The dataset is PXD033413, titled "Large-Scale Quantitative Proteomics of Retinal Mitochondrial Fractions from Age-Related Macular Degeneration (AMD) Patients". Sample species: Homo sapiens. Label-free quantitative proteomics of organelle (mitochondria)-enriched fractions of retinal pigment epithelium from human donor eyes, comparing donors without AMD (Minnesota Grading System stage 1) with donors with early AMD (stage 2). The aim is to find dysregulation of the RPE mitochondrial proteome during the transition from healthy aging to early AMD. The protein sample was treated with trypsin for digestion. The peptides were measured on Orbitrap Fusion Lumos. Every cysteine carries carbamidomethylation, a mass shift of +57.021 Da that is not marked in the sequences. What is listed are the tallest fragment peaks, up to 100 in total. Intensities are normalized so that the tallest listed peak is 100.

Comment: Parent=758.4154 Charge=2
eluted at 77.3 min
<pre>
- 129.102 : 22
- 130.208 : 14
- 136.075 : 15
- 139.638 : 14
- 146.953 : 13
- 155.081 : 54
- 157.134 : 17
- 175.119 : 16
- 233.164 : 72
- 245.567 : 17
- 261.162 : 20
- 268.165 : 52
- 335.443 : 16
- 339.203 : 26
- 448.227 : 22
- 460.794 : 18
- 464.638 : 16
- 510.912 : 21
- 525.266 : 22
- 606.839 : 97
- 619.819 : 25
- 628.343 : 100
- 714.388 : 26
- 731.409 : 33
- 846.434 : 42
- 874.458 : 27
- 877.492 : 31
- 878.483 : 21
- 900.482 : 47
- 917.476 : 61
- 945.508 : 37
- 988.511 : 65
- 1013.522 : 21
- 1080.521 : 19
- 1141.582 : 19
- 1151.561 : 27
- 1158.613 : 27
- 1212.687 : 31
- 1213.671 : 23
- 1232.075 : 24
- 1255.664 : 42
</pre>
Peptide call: IFPGLAADQSR(cit)ALR
Estimated confidence: 0.99
Alternative assignments: n/a
PTMs: citrullination on R11 | Cleavages seen: 7 of 13 | Protein: Beta-2-syntrophin (SNTB2, Q13425) | Location: 145-158 | Organism: Homo sapiens | Observed mass: 1514.816 Da
Peak labels: 175.119 -> y1, 731.409 -> y6, 846.434 -> y7, 917.476 -> y8, 988.511 -> y9, 1158.613 -> y11, 1255.664 -> y12, 628.343 -> y12++, 261.162 -> b2, 714.388 -> y6-NH3, 1141.582 -> y11-NH3, 619.819 -> y12-NH3++, 233.164 -> a2, 155.081 -> internal-PG, 268.165 -> internal-PGL, 339.203 -> internal-PGLA, 525.266 -> internal-PGLAAD